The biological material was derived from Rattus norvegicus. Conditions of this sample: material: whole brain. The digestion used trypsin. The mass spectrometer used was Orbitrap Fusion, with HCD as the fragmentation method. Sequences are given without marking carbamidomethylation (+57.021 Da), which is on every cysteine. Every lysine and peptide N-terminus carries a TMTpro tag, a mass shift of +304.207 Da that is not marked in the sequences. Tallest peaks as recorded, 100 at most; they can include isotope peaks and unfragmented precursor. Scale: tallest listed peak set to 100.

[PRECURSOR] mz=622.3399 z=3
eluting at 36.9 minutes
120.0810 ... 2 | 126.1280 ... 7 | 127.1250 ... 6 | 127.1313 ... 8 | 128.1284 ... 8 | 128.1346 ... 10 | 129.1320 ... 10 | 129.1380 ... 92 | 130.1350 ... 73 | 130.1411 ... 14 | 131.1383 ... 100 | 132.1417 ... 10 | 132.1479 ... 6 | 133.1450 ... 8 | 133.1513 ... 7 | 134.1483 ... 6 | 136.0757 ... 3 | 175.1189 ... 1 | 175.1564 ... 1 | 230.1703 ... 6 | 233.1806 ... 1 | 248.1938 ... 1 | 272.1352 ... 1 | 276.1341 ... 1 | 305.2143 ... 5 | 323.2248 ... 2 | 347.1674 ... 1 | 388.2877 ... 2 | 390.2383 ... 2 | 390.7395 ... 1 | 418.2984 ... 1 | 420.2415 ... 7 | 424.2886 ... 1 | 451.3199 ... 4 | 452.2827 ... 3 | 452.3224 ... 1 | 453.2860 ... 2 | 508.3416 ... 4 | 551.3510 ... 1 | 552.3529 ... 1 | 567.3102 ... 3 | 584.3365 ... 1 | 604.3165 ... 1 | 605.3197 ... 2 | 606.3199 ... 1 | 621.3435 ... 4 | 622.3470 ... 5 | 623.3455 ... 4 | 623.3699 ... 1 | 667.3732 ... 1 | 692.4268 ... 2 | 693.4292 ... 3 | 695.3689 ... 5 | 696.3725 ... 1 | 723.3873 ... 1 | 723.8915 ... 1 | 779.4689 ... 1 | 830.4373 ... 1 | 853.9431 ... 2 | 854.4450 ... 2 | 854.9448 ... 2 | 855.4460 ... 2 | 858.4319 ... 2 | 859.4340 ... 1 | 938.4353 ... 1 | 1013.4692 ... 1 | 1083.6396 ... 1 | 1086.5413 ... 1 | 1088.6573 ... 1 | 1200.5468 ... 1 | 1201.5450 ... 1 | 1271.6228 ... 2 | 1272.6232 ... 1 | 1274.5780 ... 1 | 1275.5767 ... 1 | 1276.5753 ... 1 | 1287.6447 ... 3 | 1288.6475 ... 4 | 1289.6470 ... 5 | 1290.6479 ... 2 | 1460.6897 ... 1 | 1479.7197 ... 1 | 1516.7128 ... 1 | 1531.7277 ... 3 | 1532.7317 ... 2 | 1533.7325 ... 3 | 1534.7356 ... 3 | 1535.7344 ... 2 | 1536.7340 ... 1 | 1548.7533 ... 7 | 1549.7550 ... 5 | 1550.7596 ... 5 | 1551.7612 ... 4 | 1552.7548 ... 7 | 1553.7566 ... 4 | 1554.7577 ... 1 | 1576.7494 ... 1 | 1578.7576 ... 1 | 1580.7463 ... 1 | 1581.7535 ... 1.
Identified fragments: [(451.3199, "y1 +K"), (508.3416, "y2 +G"), (779.4689, "y4 +RD"), (390.2383, "y4^2+"), (723.3873, "y9^2+"), (420.2415, "b1 +D"), (567.3102, "b2 +F"), (695.3689, "b3 +Q"), (858.4319, "b4 +Y"), (1086.5413, "b6 +ID"), (667.3732, "a3"), (830.4373, "a4"), (120.0810, "imm(F)"), (136.0757, "imm(Y)"), (305.2143, "intact tag"), (126.1280, "reporter"), (127.1250, "reporter"), (127.1313, "reporter"), (128.1284, "reporter"), (128.1346, "reporter"), (129.1320, "reporter"), (129.1380, "reporter"), (130.1350, "reporter"), (130.1411, "reporter"), (131.1383, "reporter"), (132.1417, "reporter"), (132.1479, "reporter"), (133.1450, "reporter"), (133.1513, "reporter"), (134.1483, "reporter"), (390.7395, "y4^2+ M+1"), (452.3224, "y1 M+1"), (696.3725, "b3 M+1"), (723.8915, "y9^2+ M+1"), (859.4340, "b4 M+1")]
Proposed sequence: DFQYIDRDGK 99%
Monoisotopic mass: 1863.9976 Da; Precursor mass error: +0.1 ppm; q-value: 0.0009; Residues whose order the peaks leave open: I5-D6, R7-D8